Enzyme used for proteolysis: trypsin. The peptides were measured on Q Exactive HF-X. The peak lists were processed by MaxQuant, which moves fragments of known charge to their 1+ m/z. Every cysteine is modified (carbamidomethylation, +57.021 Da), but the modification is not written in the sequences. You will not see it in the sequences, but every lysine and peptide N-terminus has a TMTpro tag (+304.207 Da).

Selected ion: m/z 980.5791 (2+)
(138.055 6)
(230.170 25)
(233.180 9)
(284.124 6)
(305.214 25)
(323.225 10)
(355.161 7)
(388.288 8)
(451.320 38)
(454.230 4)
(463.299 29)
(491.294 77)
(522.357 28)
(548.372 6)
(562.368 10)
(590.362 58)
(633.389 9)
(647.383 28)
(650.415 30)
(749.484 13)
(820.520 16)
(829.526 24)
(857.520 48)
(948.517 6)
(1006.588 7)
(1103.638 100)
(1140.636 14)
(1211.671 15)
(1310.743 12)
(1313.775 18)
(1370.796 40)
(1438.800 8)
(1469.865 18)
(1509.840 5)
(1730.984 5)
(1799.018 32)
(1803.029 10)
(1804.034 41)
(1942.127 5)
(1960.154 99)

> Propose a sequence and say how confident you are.
1) WVGPLPGEAVQAK, 99%

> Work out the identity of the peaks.
- 451.320: y1
- 522.357: y2
- 650.415: y3
- 749.484: y4
- 820.520: y5
- 1006.588: y7
- 1103.638: y8
- 1313.775: y10
- 1370.796: y11
- 1469.865: y12
- 491.294: b1
- 590.362: b2
- 647.383: b3
- 857.520: b5
- 1140.636: b8
- 1211.671: b9
- 1310.743: b10
- 1438.800: b11
- 1509.840: b12
- 633.389: y3-17
- 463.299: a1
- 562.368: a2
- 829.526: a5
- 1960.154: parent
- 284.124: PGE internal
- 355.161: PGEA internal
- 454.230: PGEAV internal
- 305.214: tag ion

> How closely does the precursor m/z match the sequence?
Calc. m/z 980.5792, error -0.1 ppm.

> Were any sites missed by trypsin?
No missed sites.

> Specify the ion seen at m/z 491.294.
m/z 491.294 is b1: the first residue (W), charge 1+.

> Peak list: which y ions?
y1, y2, y3, y4, y5, y7, y8, y10, y11 and y12.